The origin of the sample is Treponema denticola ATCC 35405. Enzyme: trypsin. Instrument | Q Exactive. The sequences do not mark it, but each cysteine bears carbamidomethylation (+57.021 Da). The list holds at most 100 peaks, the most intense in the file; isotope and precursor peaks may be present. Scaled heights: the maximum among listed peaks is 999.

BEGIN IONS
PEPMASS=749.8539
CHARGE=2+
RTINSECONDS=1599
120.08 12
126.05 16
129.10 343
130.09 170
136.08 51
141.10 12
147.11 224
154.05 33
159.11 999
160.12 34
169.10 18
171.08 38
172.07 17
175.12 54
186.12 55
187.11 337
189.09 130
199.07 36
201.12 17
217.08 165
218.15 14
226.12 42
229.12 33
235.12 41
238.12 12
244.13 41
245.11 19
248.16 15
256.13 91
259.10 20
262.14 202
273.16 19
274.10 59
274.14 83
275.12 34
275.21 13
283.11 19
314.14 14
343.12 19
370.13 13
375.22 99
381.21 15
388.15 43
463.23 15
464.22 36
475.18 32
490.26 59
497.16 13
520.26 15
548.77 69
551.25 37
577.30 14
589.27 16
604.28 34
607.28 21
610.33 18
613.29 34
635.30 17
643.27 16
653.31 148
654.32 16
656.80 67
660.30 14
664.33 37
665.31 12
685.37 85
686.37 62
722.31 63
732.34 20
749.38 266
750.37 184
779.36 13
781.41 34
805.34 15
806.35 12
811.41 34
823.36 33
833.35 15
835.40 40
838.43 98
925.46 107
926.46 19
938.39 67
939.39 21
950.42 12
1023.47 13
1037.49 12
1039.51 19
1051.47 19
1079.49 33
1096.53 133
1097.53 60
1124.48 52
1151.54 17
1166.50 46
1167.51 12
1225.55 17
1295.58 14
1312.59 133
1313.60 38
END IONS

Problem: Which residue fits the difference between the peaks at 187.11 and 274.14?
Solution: The peaks are 87.03 apart, matching serine (S) with residue mass 87.03.

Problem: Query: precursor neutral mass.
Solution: By the relation M = (m/z − 1.00728) × 2, M is 1497.693 Da.

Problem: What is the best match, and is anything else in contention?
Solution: SVSEGNSGKYDIDK
Confidence in the match: 99%

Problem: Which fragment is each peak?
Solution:
129.10  y1-H2O
130.09  y1-NH3
136.08  immonium Y
147.11  y1
159.11  a2
160.12  a2 13C
169.10  b2-H2O
172.07  internal-GN
186.12  internal-GK
187.11  b2
189.09  internal-SE-CO
199.07  internal-SE-H2O
201.12  internal-DI-CO
217.08  internal-SE
229.12  internal-DI
244.13  y2-H2O
245.11  y2-NH3
256.13  b3-H2O
259.10  internal-GNS
262.14  y2
273.16  internal-SGK
274.10  internal-SEG
274.14  b3
375.22  y3
388.15  internal-SEGN
463.23  y8^2
464.22  internal-GKYD
548.77  y10^2
604.28  y11-H2O^2
613.29  y11^2
635.30  y5-H2O
643.27  b7-H2O
653.31  y5
654.32  y5 13C
656.80  y12^2
781.41  y6
838.43  y7
925.46  y8
926.46  y8 13C
1039.51  y9
1096.53  y10
1097.53  y10 13C
1124.48  b11
1295.58  y12-NH3
1312.59  y12
1313.60  y12 13C

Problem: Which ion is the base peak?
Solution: Identity of m/z 159.11: a2 - the first 2 residues (SV), charge 1+, minus CO.

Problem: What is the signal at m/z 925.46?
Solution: The identity of the m/z 925.46 peak is y8: the last 8 residues (SGKYDIDK), charge 1+.

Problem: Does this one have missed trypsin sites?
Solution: No cut occurred after K9, so the count is 1.